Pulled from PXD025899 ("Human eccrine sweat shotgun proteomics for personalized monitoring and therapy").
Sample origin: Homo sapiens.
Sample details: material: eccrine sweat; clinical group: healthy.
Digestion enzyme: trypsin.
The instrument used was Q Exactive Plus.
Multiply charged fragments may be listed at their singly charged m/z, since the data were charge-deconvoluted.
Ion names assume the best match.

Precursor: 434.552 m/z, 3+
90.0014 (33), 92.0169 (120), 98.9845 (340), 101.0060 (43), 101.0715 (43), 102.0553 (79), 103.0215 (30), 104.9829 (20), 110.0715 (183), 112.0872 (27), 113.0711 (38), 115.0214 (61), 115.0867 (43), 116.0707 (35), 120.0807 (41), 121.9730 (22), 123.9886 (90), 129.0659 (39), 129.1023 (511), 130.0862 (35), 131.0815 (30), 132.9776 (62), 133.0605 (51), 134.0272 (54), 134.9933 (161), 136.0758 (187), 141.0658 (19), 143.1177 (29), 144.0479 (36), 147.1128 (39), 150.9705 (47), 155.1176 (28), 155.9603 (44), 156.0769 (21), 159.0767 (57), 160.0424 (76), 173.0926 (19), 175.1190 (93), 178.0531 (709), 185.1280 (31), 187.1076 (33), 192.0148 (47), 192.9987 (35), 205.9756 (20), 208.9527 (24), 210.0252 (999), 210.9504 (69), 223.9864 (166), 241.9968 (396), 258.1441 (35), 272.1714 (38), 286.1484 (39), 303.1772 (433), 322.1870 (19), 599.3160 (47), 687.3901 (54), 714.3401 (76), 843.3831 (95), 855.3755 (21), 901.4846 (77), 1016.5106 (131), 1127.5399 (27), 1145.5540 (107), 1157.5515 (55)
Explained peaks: y1 +R = 175.1190, y2 +Q = 303.1772, y5 +RLD = 687.3901, y7 +VD = 901.4846, y8 +D = 1016.5106, y9 +E = 1145.5540, b9 = 1127.5399, y2-NH3 = 286.1484, a1 = 129.1023, a2 = 258.1441, immonium Q = 101.0715, immonium E = 102.0553, immonium R-NH3 = 112.0872
Possible peptides:
1. (+57.02)-VEDVDRLDQR [80%]
2. VE(+57.02)DVDRLDQR [5%]
The doubt is over which residue is modified.
Protein's organism: Oryctolagus cuniculus; Measured neutral mass: 1300.634 Da